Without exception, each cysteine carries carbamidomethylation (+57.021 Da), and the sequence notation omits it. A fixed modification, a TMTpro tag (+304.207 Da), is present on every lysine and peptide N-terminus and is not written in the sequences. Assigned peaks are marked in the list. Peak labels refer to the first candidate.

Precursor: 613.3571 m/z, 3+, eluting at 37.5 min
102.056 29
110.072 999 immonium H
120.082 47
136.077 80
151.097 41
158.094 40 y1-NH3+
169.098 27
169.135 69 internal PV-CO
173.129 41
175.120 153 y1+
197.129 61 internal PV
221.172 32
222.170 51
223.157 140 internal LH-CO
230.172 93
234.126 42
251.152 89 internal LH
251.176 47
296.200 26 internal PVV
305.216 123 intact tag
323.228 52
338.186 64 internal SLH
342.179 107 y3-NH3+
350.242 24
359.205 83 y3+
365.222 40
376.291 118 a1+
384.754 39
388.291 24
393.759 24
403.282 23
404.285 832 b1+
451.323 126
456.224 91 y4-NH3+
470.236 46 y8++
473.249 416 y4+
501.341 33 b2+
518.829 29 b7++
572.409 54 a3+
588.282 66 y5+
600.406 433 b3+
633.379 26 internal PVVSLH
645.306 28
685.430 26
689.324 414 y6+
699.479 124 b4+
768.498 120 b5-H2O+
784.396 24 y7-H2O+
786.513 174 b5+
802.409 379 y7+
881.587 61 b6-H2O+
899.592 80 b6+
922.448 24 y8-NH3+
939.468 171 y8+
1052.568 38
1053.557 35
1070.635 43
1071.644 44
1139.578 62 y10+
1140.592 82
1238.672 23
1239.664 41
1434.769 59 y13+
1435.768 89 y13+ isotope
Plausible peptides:
  VPVVSLHITDNPSR - 99%
PTMs: only the fixed ones; Calculated monoisotopic mass: 1837.0382 Da; Mass error: +6.1 ppm; Explained intensity: 83%; Cleavages seen: 12 of 13; Source protein: Inactive dipeptidyl peptidase 10 (Dpp10, Q6NXK7); Protein's organism: Mus musculus; Measured neutral mass: 1837.049 Da; Order taken from the database: P12-S13

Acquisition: Organism: Mus musculus. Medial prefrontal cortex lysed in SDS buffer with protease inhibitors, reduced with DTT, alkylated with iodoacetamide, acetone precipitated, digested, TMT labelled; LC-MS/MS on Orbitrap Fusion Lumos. Experimental condition: material: medial prefrontal cortex. Protease: trypsin. The instrument in this experiment was Orbitrap Fusion Lumos.